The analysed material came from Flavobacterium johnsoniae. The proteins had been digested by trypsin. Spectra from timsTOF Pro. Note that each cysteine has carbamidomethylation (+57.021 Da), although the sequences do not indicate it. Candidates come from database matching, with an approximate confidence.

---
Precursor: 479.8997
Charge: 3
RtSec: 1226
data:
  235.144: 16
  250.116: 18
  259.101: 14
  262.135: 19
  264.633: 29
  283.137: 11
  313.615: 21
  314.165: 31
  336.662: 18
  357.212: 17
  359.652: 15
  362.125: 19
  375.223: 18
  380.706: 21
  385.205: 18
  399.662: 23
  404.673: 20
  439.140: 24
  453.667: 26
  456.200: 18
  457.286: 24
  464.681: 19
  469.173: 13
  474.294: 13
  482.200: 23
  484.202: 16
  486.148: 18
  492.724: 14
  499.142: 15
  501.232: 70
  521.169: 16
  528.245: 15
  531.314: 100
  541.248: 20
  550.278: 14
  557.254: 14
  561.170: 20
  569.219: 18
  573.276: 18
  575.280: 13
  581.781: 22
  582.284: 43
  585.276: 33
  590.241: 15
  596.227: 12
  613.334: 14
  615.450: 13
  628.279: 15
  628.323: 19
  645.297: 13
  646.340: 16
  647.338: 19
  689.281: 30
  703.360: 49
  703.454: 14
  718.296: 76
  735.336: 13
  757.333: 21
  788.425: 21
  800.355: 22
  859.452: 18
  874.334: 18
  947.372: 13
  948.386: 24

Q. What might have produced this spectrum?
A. QFKDTDGDGVIDK
P(correct): 0.99

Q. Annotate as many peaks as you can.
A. 262.135: y2+ | 357.212: y3-H2O+ | 359.652: b6-NH3++ | 375.223: y3+ | 385.205: internal DGVI | 474.294: y4+ | 531.314: y5+ | 581.781: y11++ | 628.323: y6-H2O+ | 646.340: y6+ | 703.360: y7+ | 718.296: b6-NH3+ | 735.336: b6+ | 947.372: b9-NH3+

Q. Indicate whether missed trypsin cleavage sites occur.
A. The missed-cleavage count is 1, with no cut after K3.